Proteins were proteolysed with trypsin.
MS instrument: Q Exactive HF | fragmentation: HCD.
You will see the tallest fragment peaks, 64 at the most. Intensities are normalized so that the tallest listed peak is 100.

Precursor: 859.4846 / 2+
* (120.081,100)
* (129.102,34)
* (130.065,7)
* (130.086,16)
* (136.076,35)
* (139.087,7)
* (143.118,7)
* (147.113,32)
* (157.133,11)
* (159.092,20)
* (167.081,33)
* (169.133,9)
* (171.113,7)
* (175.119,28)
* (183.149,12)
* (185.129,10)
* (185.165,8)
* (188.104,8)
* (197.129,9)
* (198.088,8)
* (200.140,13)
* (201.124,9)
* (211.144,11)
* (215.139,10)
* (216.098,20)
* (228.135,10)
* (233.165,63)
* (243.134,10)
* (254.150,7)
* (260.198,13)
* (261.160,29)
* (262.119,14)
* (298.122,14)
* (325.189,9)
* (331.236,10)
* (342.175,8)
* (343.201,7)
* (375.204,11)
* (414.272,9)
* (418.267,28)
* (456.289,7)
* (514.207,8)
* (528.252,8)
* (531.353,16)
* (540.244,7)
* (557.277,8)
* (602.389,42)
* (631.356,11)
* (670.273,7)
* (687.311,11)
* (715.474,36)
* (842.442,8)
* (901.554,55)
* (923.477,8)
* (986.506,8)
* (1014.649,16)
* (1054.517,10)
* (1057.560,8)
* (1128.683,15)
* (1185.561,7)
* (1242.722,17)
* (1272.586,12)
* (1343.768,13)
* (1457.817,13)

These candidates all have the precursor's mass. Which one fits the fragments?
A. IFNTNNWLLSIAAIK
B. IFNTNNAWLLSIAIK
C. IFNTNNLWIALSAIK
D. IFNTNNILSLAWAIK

IFNTNNLWIALSAIK, candidate C.

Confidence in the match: very high, 99%
Peak assignments: imm. F at 120.081, y1-H2O at 129.102, y1-NH3 at 130.086, y1 at 147.113, internal IA-CO at 157.133, imm. W at 159.092, internal IA at 185.129, internal NT-CO at 188.104, internal NT-H2O at 198.088, internal NL-CO at 200.140, internal LS at 201.124, internal NT at 216.098, internal NL at 228.135, a2 at 233.165, y2 at 260.198, b2 at 261.160, internal FN at 262.119, y3 at 331.236, internal ALSA at 343.201, b3 at 375.204, y4 at 418.267, y5 at 531.353, y6 at 602.389, b6-NH3 at 687.311, y7 at 715.474, y8 at 901.554, y9 at 1014.649, y10 at 1128.683, y11 at 1242.722, y12 at 1343.768, y13 at 1457.817